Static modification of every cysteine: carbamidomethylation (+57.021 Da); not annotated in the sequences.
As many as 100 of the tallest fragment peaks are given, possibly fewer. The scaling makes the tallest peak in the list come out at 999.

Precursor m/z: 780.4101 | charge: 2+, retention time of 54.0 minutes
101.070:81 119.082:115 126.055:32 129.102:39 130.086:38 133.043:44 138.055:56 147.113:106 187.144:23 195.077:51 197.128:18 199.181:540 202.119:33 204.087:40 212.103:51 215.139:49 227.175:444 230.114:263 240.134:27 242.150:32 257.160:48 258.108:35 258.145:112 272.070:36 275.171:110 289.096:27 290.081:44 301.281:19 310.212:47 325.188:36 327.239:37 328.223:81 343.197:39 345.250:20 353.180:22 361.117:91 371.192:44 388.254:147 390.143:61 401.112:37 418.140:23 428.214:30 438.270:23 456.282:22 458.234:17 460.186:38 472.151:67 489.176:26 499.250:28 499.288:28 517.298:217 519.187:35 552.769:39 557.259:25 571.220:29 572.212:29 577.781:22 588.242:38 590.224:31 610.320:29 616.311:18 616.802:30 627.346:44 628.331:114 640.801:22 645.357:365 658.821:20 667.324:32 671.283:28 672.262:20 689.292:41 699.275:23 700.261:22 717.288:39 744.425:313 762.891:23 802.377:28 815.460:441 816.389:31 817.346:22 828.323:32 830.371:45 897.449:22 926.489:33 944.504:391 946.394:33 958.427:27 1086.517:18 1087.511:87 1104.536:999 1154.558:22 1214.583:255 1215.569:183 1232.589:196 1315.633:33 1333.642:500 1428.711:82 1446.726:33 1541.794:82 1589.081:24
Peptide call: ILTQCEAVQELQK
Confidence: 99%
Theoretical neutral mass: 1558.8025 Da; Observed mass: 1558.806 Da; Order not fixed by the main ion series: none
Fragment annotation:
| m/z | ion |
|---|---|
| 101.070 | immonium Q |
| 129.102 | y1-H2O |
| 130.086 | y1-NH3 |
| 133.043 | immonium C(cam) |
| 147.113 | y1 |
| 187.144 | internal LT-CO |
| 197.128 | internal LT-H2O |
| 199.181 | a2 |
| 202.119 | internal TQ-CO |
| 212.103 | internal TQ-H2O |
| 215.139 | internal LT |
| 227.175 | b2 |
| 230.114 | internal TQ |
| 242.150 | internal LQ |
| 257.160 | y2-H2O |
| 258.108 | internal QE |
| 258.145 | y2-NH3 |
| 272.070 | internal CE-H2O |
| 275.171 | y2 |
| 289.096 | internal QC |
| 290.081 | internal CE |
| 310.212 | b3-H2O |
| 325.188 | internal LTQ-H2O |
| 328.223 | b3 |
| 343.197 | internal LTQ |
| 353.180 | internal QEL-H2O |
| 361.117 | internal CEA |
| 371.192 | internal QEL |
| 388.254 | y3 |
| 390.143 | internal TQC |
| 418.140 | internal QCE |
| 428.214 | internal EAVQ |
| 438.270 | b4-H2O |
| 456.282 | b4 |
| 460.186 | internal CEAV |
| 489.176 | internal QCEA |
| 499.250 | internal QELQ |
| 499.288 | y4-H2O |
| 517.298 | y4 |
| 519.187 | internal TQCE |
| 552.769 | y9^2+ |
| 616.311 | b5 |
| 616.802 | y10^2+ |
| 627.346 | y5-H2O |
| 628.331 | y5-NH3 |
| 645.357 | y5 |
| 667.324 | y11^2+ |
| 744.425 | y6 |
| 815.460 | y7 |
| 816.389 | b7 |
| 897.449 | b8-H2O |
| 926.489 | y8-H2O |
| 944.504 | y8 |
| 1086.517 | y9-H2O |
| 1087.511 | y9-NH3 |
| 1104.536 | y9 |
| 1154.558 | b10-H2O |
| 1214.583 | y10-H2O |
| 1215.569 | y10-NH3 |
| 1232.589 | y10 |
| 1315.633 | y11-H2O |
| 1333.642 | y11 |
| 1428.711 | y12-H2O |
| 1446.726 | y12 |

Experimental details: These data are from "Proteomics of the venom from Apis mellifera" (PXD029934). Source organism: Apis mellifera. Sample details: material: crude venom. The digest was prepared with trypsin. What were the spectra measured on? Q Exactive HF-X.